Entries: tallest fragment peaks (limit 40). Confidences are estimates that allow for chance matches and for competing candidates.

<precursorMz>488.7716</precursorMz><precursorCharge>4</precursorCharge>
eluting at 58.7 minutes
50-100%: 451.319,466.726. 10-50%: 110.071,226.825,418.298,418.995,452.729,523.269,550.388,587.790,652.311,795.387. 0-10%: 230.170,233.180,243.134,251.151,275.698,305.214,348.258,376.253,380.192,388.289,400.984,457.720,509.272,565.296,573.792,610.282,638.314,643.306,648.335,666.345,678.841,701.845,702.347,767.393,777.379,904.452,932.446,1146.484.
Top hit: [TMTpro]-METEHIEEVVK[TMTpro] (firm, 99%)
Monoisotopic mass: 1951.0582 Da
Mass error: -0.4 ppm
Cleavages seen: 9 of 10
Source protein: Bacterioferritin (bfr, Q6MMV9)
Protein's organism: Bdellovibrio bacteriovorus
Neutral mass: 1951.057 Da
Order taken from the database: M1-E2
Annotated peaks:
m/z 451.319: y1
m/z 466.726: b5²⁺
m/z 587.790: b7²⁺
m/z 652.311: b8²⁺
m/z 795.387: b4
m/z 550.388: y2
m/z 523.269: b6²⁺
m/z 110.071: H immonium
m/z 932.446: b5
m/z 305.214: whole tag
m/z 457.720: b5-H2O²⁺
m/z 565.296: b2
m/z 666.345: b3
m/z 275.698: y2²⁺
m/z 767.393: a4
m/z 643.306: b8-H2O²⁺
m/z 702.347: b9²⁺+i
m/z 777.379: b4-H2O
m/z 701.845: b9²⁺
m/z 380.192: int EHI
m/z 251.151: int HI
m/z 243.134: int IE
m/z 904.452: a5
m/z 648.335: b3-H2O

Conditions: Sample organism: Bdellovibrio bacteriovorus HD100. Sample conditions: strain: HD100 and K-12 MG1655; material: cell pellet; genotype: wild type; medium: Ca/HEPES buffer. The sample was digested using trypsin. The instrument used was Orbitrap Fusion Lumos.